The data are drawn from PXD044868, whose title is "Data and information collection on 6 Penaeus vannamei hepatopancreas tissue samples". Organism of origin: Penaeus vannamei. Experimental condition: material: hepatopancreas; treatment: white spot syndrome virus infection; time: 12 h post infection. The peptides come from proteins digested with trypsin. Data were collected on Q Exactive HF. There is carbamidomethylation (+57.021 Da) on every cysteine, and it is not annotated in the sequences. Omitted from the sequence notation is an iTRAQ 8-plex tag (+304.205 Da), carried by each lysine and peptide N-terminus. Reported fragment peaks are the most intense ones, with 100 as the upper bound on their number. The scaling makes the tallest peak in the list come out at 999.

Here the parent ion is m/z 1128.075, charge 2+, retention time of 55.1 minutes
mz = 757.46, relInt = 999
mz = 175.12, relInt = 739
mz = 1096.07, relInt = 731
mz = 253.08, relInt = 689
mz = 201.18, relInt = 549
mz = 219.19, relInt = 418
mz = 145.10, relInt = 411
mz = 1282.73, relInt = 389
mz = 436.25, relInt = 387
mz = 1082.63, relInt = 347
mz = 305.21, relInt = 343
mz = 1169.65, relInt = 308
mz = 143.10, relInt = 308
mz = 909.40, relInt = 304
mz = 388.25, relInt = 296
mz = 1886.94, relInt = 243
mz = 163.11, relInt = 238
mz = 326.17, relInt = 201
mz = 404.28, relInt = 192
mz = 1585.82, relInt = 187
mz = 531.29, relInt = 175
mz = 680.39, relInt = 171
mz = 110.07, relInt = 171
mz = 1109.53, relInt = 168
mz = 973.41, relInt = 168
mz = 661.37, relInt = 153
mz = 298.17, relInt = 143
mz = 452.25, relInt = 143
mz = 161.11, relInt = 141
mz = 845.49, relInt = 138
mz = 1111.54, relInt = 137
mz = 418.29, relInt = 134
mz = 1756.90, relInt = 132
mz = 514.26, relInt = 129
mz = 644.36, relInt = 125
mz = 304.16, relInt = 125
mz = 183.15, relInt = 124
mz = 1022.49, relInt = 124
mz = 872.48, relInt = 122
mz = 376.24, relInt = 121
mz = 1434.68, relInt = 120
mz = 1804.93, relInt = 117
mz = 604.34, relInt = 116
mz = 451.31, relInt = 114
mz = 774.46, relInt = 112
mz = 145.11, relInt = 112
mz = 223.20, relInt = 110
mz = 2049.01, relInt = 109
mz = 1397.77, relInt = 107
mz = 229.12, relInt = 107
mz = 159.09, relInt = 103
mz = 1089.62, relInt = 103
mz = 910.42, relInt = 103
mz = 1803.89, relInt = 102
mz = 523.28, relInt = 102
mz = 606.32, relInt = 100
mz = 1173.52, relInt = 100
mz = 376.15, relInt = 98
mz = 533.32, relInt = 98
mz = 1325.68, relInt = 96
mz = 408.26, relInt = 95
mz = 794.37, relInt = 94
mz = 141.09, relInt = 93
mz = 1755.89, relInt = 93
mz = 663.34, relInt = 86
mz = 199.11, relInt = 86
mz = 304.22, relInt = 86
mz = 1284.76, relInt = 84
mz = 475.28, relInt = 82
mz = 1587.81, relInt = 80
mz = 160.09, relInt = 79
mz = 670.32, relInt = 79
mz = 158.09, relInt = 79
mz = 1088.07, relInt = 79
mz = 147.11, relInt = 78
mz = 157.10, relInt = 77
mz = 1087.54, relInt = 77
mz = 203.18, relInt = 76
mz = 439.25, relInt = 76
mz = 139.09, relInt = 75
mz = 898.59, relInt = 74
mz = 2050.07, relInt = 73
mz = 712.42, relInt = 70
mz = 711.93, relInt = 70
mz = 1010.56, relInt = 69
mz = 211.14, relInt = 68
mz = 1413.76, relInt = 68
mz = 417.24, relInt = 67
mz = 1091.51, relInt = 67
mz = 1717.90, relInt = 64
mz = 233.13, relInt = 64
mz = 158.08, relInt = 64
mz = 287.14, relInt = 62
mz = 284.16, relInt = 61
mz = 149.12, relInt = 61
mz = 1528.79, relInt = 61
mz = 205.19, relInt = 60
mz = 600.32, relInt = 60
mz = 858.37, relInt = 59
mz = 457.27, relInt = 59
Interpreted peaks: y(1)+ +R (175.12); y(2)+ +E (304.16); y(3)+ +I (417.24); y(4)+ +N (531.29); y(5)+ +I (644.36); y(6)+ +L (757.46); y(7)+ +D (872.48); y(9)+ +PI (1082.63); y(10)+ +S (1169.65); y(11)+ +I (1282.73); y(12)+ +D (1397.77); y(13)+ +M (1528.79); y(14)+ +G (1585.82); b(1)+ +M (436.25); b(2)+ +S (523.28); b(3)+ +M[Oxidation] (670.32); b(5)+ +GM (858.37); b(6)+ +D (973.41); b(8)+ +IS (1173.52); y(1)-NH3+ (158.09); y(2)-NH3+ (287.14); y(4)-NH3+ (514.26); y(16)-CH4SO+ (1755.89); b(3)-CH4SO+ (606.32); b(4)-CH4SO+ (663.34); b(5)-CH4SO+ (794.37); b(6)-CH4SO+ (909.40); b(7)-CH4SO+ (1022.49); b(11)-CH4SO+ (1434.68); a(1)+ (408.26); precursor-CH4SO++ (1096.07); internal ISP (298.17); internal PID (326.17); internal PIDL (439.25); tag ion (305.21); y(16)-CH4SO+ M+1 (1756.90)
Putative peptide: MSM[Oxidation]GMDISPIDLINIER [low] or M[Oxidation]SMGMDISPIDLINIER [very low]
These differ only in where the modification sits.
Protein: Nucleolar protein 56 (C7M84_002987, A0A3R7PVJ6)
Position in protein: 276-292
Observed mass: 2254.135 Da